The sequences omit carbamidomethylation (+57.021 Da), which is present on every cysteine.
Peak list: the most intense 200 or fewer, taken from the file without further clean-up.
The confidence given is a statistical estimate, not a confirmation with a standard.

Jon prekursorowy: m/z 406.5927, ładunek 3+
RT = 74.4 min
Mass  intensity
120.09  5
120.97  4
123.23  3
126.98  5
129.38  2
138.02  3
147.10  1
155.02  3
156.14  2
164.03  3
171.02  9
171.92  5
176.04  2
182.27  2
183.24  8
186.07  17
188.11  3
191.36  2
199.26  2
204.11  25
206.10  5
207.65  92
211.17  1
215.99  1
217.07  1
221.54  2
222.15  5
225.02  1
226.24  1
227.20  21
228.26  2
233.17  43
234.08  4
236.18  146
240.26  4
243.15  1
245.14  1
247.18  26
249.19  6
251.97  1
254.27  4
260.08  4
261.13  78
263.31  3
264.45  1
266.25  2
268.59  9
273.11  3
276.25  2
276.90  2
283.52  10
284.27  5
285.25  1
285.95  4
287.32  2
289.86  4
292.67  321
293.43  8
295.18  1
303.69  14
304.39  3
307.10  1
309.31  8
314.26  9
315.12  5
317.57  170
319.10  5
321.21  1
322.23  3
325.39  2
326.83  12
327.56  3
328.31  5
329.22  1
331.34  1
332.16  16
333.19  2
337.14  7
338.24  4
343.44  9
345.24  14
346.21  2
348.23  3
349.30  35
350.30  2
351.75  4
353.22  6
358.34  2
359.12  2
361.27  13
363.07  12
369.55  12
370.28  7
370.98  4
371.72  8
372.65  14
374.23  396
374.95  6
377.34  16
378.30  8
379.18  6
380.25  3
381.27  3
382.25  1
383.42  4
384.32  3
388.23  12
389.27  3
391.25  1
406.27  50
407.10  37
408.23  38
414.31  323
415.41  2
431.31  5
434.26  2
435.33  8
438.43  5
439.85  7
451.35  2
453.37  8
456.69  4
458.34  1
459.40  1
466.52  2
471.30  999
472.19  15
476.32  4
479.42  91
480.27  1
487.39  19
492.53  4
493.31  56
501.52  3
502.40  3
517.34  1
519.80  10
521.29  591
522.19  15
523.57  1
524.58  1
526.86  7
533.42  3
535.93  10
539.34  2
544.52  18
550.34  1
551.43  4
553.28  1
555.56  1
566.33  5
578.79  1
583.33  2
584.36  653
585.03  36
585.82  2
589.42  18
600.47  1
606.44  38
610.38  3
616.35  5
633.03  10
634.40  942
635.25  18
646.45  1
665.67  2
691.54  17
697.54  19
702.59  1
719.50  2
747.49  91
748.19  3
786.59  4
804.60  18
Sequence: FLFILLGPLGK, almost certain
PTMs: none
Formula: C63H100N12O12
Monoisotopic mass: 1216.7584 Da
Error: -1.7 ppm
Identified fragments:
y2 204.11
y4^2 207.65
y5-H2O^2 227.20
a2 233.17
y5^2 236.18
b2 261.13
y6^2 292.67
b5^2 317.57
y7^2 349.30
b6^2 374.23
y4 414.31
y4 iso1 415.41
y5 471.30
y5 iso1 472.19
y9^2 479.42
a4 493.31
b4 521.29
b4 iso1 522.19
y6 584.36
b5 634.40
b5 iso1 635.25
b6 747.49

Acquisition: Species listed for the study: Mus musculus and Rattus norvegicus. Brain or neuron membrane fractions solubilized in CL-91, affinity-purified, run briefly on SDS-PAGE, lanes cut in two sections, in-gel trypsin digest; nanoLC C18, acetic acid/acetonitrile gradient, Orbitrap Elite (CID top10) or Q Exactive HF-X (HCD top25), positive mode. Sample conditions: material: brain membrane fraction; treatment: affinity purification with anti-TAFA2; method: Orbitrap Elite, CID top10. Proteins were cut into peptides with trypsin. Dissociation method: CID. Expect fragment mass errors of up to 0.5 m/z.